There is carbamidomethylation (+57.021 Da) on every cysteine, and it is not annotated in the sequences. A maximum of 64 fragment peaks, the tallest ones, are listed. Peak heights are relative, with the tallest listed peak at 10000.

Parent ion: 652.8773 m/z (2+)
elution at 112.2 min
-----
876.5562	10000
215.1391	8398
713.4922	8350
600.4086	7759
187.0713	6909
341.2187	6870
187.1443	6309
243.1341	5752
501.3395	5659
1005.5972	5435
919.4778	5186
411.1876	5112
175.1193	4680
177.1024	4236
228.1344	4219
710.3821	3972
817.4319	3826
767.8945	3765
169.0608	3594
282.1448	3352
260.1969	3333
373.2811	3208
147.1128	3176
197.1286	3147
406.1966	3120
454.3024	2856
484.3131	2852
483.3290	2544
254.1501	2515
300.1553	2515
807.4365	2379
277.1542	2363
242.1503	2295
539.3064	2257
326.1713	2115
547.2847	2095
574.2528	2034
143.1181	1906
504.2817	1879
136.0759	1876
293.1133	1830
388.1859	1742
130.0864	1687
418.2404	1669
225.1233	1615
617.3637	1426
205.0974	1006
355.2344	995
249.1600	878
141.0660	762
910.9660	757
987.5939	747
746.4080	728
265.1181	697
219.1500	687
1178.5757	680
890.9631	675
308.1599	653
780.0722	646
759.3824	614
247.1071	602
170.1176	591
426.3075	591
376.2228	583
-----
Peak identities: {"y1": 147.1128, "y2": 260.1969, "y3": 373.2811, "y4": 501.3395, "y5": 600.4086, "y6": 713.4922, "y7": 876.5562, "y8": 1005.5972, "b2": 187.0713, "b3": 300.1553, "y1-NH3": 130.0864, "y4-H2O": 483.3290, "y4-NH3": 484.3131, "y8-H2O": 987.5939, "b2-H2O": 169.0608, "b3-H2O": 282.1448, "b4-H2O": 411.1876, "b5-H2O": 574.2528, "int. LE-CO": 215.1391, "int. LE-H2O": 225.1233, "int. VQ": 228.1344, "int. QL": 242.1503, "int. LE": 243.1341, "int. YL-CO": 249.1600, "int. EY-CO": 265.1181, "int. YL": 277.1542, "int. EY": 293.1133, "int. LVQ": 341.2187, "int. QLL": 355.2344, "int. YLV": 376.2228, "int. LEY-H2O": 388.1859, "int. LEY": 406.1966, "int. LVQL": 454.3024, "int. YLVQ": 504.2817, "imm(Y)": 136.0759}
Ranked matches:
1. EGLEYLVQLLK | 99%
Modifications: none | Molecular formula: C61H101N13O18 | Theoretical neutral mass: 1303.7388 Da | Intensity explained: 68% | Backbone bonds with an ion: 9 of 10 | Residues whose order the peaks leave open: E1-G2

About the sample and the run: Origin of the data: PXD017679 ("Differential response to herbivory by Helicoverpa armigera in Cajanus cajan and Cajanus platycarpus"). Organism of origin: Cajanus cajan. Experimental condition: material: leaf. For digestion, trypsin was used. The mass spectrometer used for acquisition was Q Exactive HF.